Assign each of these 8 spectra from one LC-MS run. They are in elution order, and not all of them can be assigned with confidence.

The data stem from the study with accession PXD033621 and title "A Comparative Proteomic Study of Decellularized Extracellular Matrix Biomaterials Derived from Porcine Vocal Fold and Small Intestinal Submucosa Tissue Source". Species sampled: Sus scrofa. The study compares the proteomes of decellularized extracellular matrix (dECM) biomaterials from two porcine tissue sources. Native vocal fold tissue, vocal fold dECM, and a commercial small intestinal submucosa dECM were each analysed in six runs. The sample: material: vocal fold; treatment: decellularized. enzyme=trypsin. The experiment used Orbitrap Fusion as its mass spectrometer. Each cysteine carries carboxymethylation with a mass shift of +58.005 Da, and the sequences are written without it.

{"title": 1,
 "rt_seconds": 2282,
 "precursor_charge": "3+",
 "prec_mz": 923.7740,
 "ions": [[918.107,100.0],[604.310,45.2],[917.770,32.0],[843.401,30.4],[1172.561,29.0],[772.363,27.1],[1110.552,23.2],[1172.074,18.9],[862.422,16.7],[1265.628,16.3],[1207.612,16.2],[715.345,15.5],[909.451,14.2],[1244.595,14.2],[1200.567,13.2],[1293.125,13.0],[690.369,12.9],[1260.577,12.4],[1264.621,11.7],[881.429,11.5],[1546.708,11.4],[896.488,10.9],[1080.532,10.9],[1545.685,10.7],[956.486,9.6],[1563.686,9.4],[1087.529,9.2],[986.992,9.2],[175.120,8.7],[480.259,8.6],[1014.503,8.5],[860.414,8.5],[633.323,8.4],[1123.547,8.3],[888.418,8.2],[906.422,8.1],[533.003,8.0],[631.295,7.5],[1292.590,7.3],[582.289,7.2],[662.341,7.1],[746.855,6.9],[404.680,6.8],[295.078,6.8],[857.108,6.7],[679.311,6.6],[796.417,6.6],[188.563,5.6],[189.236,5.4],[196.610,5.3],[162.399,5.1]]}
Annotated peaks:
- 175.120: y1 +R
- 715.345: y7
- 772.363: y8 +G
- 843.401: y9 +A
- 956.486: y10 +L
- 1110.552: y12 +PG
- 1207.612: y13 +P
- 604.310: y13 2+
- 1264.621: y14 +G
- 746.855: y16 2+ +PM
- 986.992: y21 2+
- 1123.547: y24 2+ +SGE
- 1172.074: y25 2+ +P
- 1200.567: y26 2+ +G
- 1292.590: y28 2+ +PS
- 1260.577: b14-NH3
- 679.311: b15-NH3 2+
- 1545.685: b17-NH3
- 917.770: precursor-H2O 3+
- 918.107: precursor-NH3 3+
- 1265.628: y14 isotope
Candidate: QGPSGPSGERGPP(+15.99)GPMGPPGLAGPP(+15.99)GESGR, doubtful, 35%

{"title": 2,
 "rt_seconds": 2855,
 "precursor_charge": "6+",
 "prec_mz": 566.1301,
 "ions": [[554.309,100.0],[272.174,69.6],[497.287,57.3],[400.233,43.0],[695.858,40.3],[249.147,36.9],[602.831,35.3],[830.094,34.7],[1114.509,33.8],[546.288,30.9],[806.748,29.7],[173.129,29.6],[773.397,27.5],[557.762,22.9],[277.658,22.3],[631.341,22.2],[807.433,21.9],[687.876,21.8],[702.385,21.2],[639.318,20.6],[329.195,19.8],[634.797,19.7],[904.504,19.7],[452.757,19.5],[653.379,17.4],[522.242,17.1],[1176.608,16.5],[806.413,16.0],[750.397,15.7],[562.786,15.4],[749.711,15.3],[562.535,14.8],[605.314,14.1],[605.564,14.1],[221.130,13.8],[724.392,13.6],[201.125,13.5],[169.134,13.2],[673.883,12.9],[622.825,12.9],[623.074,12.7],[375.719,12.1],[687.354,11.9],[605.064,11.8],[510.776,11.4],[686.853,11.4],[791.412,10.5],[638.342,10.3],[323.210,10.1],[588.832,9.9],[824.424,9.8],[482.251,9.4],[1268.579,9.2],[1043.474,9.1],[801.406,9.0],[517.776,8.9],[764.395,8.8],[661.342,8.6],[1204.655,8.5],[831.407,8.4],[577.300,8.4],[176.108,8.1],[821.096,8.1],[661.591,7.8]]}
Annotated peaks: no assignments
Candidate: unidentified

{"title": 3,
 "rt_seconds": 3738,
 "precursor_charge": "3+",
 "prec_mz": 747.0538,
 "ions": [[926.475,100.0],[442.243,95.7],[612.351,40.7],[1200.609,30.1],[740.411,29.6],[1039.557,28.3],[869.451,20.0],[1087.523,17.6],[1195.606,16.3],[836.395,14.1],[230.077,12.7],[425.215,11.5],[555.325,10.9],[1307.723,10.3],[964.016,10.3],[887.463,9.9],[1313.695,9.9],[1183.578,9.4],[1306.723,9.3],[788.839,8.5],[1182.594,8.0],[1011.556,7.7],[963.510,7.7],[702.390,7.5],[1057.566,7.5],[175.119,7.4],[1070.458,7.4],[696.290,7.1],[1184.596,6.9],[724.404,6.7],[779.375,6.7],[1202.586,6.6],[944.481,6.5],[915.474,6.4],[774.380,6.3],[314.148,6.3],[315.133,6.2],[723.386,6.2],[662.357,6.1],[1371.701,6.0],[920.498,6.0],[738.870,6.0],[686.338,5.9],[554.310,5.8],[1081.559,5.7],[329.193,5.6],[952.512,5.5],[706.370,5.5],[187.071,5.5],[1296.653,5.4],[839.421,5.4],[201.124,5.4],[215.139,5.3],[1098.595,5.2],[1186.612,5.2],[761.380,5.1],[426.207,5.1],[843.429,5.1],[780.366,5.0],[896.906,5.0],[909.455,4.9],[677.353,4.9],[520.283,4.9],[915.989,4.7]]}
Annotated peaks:
- 175.119: y1 +R
- 329.193: y3 +GP
- 442.243: y4 +P(+15.99)
- 555.325: y5 +I
- 612.351: y6 +G
- 740.411: y7 +Q
- 869.451: y8 +E
- 926.475: y9 +G
- 1039.557: y10 +I
- 520.283: y10 2+
- 1306.723: y13 +PGL
- 702.390: y14 2+ +P
- 963.510: y20 2+
- 314.148: b4
- 779.375: b9
- 836.395: b10 +G
- 1087.523: b13 +PPG
- 1200.609: b14 +L
- 1313.695: b15 +I
- 425.215: y4-NH3
- 723.386: y7-NH3
- 909.455: y9-NH3
- 1182.594: b14-H2O
- 1183.578: b14-NH3
- 187.071: int. GE
- 315.133: int. GEQ
- 964.016: y20 2+ isotope
- 1307.723: y13 isotope
Candidate: GAQGPP(+15.99)GPTGPPGLIGEQGIP(+15.99)GPR, leaning, 65%

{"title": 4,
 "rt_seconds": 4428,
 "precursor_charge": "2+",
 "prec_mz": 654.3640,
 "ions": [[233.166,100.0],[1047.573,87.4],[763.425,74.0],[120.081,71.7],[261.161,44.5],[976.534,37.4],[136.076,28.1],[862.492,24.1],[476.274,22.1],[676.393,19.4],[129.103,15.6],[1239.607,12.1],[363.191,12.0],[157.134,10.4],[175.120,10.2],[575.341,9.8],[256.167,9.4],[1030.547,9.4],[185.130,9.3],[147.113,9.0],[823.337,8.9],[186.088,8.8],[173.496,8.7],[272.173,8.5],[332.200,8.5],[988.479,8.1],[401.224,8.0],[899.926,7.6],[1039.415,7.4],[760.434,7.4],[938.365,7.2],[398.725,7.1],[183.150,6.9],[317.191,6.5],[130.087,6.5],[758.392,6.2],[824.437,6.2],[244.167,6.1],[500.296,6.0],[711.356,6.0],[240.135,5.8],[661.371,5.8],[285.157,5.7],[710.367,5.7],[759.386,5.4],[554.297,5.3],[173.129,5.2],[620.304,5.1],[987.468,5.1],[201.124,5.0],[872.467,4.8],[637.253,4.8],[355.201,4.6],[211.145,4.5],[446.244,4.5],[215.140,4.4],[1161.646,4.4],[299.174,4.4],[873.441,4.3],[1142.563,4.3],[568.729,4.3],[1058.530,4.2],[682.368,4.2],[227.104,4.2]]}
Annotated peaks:
- 147.113: y1 +K
- 363.191: y3 +TS(+27.99)
- 476.274: y4 +L
- 575.341: y5 +V
- 676.393: y6 +T
- 763.425: y7 +S
- 862.492: y8 +V
- 976.534: y9 +N
- 1047.573: y10 +A
- 261.161: b2 +FL
- 332.200: b3 +A
- 446.244: b4 +N
- 129.103: y1-H2O
- 130.087: y1-NH3
- 1030.547: y10-NH3
- 233.166: a2
- 157.134: int. LA-CO
- 173.129: int. TV-CO
- 185.130: int. LA
- 186.088: int. AN
- 201.124: int. TV
- 215.140: int. LT
- 285.157: int. ANV
- 299.174: int. LAN
- 120.081: Imm-F
Candidate: FLANVSTVLTS(+27.99)K, leaning, 65% or FLANVSTVLT(+27.99)SK, doubtful, 20%
Same sequence; the site is what is uncertain.

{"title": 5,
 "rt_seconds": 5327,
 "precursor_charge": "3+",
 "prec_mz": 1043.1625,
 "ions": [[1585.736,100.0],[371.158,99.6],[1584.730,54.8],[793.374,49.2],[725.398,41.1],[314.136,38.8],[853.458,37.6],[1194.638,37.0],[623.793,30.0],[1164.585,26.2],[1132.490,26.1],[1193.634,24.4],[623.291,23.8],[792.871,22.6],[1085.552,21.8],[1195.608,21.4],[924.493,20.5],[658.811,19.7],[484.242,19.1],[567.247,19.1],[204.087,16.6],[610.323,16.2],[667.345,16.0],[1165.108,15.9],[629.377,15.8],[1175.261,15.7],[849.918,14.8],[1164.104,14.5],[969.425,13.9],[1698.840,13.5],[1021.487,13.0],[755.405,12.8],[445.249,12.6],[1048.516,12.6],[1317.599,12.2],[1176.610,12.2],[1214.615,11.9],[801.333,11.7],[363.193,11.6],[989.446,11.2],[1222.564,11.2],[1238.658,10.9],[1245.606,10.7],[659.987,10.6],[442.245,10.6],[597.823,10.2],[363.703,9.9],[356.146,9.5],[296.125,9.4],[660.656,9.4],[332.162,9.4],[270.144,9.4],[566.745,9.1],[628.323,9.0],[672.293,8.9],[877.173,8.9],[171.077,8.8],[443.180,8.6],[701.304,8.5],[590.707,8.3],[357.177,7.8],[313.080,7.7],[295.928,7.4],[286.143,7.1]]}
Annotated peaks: no assignments
Candidate: not identified

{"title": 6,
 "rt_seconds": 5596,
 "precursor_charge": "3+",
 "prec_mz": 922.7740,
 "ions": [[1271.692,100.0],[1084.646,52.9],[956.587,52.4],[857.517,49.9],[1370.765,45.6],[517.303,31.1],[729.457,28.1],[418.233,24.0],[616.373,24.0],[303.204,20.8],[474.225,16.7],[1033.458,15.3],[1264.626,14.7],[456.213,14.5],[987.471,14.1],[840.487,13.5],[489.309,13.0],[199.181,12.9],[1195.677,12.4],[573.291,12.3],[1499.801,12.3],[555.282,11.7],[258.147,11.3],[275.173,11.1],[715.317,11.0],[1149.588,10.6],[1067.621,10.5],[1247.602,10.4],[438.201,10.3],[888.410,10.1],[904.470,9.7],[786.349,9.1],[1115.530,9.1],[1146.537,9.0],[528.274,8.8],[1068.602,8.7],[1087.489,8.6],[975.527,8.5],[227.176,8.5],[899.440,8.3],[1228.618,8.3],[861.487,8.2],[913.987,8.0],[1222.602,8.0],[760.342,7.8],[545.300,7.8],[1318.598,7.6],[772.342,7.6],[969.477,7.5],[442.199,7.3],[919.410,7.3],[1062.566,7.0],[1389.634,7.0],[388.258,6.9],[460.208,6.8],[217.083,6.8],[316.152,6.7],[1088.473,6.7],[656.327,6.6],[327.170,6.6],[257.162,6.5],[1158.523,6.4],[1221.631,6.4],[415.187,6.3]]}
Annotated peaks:
- 275.173: y2 +QK
- 388.258: y3 +I
- 489.309: y4 +T
- 861.487: y7 +SR(+0.98)Q
- 975.527: y8 +N
- 1062.566: y9 +S
- 1149.588: y10 +S
- 1264.626: y11 +D
- 227.176: b2 +LL
- 528.274: b5 +EDG
- 772.342: b7 +ED
- 919.410: b8 +F
- 1033.458: b9 +N
- 1146.537: b10 +L
- 1318.598: b12 +GD
- 1389.634: b13 +A
- 257.162: y2-H2O
- 258.147: y2-NH3
- 1247.602: y11-NH3
- 199.181: a2
Candidate: LLEDGEDFNLGDALDSSNSR(+0.98)QTIQK, confident, 99%
Calculated mass: 2765.2992 Da
Matched intensity: 20%
Protein match: Keratin 18 (KRT18, A0A5G2RBD3)
Order not shown by the fragments: E3-G5, E6-D7, G11-D12, S19-Q21, Q24-K25

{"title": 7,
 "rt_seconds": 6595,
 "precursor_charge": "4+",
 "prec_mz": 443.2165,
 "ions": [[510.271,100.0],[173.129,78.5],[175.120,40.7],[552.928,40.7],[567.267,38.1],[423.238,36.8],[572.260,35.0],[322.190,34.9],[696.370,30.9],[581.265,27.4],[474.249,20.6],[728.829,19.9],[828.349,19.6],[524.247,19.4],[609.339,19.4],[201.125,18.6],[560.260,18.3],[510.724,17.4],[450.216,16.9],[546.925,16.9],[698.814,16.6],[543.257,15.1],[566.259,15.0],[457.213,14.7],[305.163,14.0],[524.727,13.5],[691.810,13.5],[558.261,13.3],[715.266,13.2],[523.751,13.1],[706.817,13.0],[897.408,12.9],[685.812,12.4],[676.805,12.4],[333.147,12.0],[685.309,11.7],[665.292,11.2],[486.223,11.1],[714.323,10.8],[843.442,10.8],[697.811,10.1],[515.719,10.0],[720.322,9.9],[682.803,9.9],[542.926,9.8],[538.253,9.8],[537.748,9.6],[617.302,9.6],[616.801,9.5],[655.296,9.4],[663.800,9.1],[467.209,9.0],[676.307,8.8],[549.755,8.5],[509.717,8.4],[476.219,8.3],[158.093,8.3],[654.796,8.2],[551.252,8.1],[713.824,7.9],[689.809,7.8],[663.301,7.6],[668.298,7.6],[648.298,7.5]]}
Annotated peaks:
- 175.120: y1 +R
- 322.190: y2 +F
- 423.238: y3 +T
- 510.271: y4 +S
- 609.339: y5 +V
- 696.370: y6 +S
- 843.442: y7 +F
- 685.309: y11 2+
- 728.829: y12 2+ +S
- 201.125: b2 +IS
- 665.292: b6
- 828.349: b7 +Y
- 158.093: y1-NH3
- 305.163: y2-NH3
- 676.307: y11-H2O 2+
- 676.805: y11-NH3 2+
- 720.322: y12-NH3 2+
- 173.129: a2
- 685.812: y11 2+ isotope
Candidate: ISLSPEYVFSVSTFR and a calcium ion in place of two protons (+37.947 Da), position not fixed by the fragments, fairly confident, 90%

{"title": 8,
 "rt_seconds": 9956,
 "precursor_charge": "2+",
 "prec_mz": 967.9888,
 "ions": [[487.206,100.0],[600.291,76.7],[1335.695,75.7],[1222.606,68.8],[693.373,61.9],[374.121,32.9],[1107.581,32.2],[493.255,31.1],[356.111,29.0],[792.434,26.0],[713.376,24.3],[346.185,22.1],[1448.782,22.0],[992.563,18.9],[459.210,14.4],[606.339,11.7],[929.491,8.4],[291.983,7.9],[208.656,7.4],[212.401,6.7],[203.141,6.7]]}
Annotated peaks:
- 346.185: y3 +GNR
- 493.255: y4 +F
- 606.339: y5 +L
- 693.373: y6 +S
- 792.434: y7 +V
- 992.563: y9 +SL
- 1107.581: y10 +D
- 1222.606: y11 +D
- 1335.695: y12 +L
- 1448.782: y13 +L
- 374.121: b3 +(+27.99)-ETD
- 487.206: b4 +L
- 600.291: b5 +L
- 713.376: b6 +L
- 356.111: b3-H2O
- 459.210: a4
Candidate: (+27.99)-ETDLLLDDSLVSLFGNR, fairly confident, 90%
Calculated mass: 1933.9633 Da
Matched intensity: 95%
Protein match: Peroxiredoxin-5 (PRDX5, A0A8D0VPF4)
Order not shown by the fragments: E1-D3, S9-L10, G15-R17